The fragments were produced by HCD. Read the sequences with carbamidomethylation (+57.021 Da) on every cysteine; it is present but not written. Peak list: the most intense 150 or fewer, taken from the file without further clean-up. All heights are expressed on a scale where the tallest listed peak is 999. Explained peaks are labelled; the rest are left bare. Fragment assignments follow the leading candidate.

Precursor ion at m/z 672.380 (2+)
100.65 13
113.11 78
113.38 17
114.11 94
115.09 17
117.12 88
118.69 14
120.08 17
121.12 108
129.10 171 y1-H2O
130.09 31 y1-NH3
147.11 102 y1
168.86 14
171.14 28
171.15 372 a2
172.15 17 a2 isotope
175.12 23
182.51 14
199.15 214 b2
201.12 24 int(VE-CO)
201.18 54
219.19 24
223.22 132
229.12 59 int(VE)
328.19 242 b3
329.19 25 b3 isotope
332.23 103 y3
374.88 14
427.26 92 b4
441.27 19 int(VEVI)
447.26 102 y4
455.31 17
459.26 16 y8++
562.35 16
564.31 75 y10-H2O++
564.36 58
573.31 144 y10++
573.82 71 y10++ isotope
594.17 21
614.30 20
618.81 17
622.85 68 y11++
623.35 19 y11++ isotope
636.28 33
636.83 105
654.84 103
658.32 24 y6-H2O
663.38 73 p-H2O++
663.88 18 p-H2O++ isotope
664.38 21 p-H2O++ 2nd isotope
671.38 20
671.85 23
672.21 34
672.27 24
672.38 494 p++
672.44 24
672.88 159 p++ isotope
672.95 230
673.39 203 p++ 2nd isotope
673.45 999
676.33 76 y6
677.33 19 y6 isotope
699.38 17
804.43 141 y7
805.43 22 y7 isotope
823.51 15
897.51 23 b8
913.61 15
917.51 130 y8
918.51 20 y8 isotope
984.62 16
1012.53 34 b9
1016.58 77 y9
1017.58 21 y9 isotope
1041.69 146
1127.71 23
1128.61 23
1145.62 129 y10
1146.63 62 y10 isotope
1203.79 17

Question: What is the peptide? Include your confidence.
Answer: VVEVIKNDDGKK
Est. probability: 0.99

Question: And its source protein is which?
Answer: Complement component 1 Q subcomponent-binding protein, mitochondrial (C1QBP, Q07021), residues 169 to 180.

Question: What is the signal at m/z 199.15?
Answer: The signal at m/z 199.15 is annotated b2: the first 2 residues (VV), charge 1+.